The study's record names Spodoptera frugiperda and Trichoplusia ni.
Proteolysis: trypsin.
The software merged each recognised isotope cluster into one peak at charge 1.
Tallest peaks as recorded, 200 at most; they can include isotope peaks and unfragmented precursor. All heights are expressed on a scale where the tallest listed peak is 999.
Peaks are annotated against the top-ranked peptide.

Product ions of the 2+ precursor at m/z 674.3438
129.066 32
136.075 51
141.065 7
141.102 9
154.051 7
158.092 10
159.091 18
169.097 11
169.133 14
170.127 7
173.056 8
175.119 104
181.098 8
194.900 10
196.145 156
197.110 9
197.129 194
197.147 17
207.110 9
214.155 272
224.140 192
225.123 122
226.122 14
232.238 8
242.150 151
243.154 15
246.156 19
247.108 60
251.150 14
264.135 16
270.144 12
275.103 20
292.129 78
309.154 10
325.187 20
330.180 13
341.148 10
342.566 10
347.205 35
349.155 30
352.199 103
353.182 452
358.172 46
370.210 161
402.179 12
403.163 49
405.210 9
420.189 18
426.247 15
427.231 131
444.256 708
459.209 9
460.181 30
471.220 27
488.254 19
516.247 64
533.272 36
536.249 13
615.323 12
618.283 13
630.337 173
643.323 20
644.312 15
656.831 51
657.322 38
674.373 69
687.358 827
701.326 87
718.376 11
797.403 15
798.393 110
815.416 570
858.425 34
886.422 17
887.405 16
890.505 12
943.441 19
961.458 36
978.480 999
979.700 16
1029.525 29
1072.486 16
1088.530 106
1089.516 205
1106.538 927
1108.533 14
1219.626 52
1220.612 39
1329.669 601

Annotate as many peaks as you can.
136.075 immonium Y; 158.092 y1-NH3; 159.091 immonium W; 175.119 y1; 214.155 a2; 224.140 b2-H2O; 225.123 b2-NH3; 242.150 b2; 243.154 b2 isotope; 246.156 y2; 264.135 QY-CO internal; 270.144 PTA internal; 292.129 QY internal; 330.180 y3-NH3; 347.205 y3; 352.199 b3-H2O; 353.182 b3-NH3; 370.210 b3; 420.189 QYQ internal; 426.247 y4-H2O; 427.231 y4-NH3; 444.256 y4; 516.247 b4-NH3; 533.272 b4; 630.337 y5; 643.323 b5-H2O; 687.358 y6; 701.326 b6-NH3; 797.403 y7-H2O; 798.393 y7-NH3; 815.416 y7; 886.422 b7-H2O; 887.405 b7-NH3; 961.458 y8-NH3; 978.480 y8; 1088.530 y9-H2O; 1089.516 y9-NH3; 1106.538 y9; 1219.626 y10

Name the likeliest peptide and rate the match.
- QLQYQGWPTAR - 99%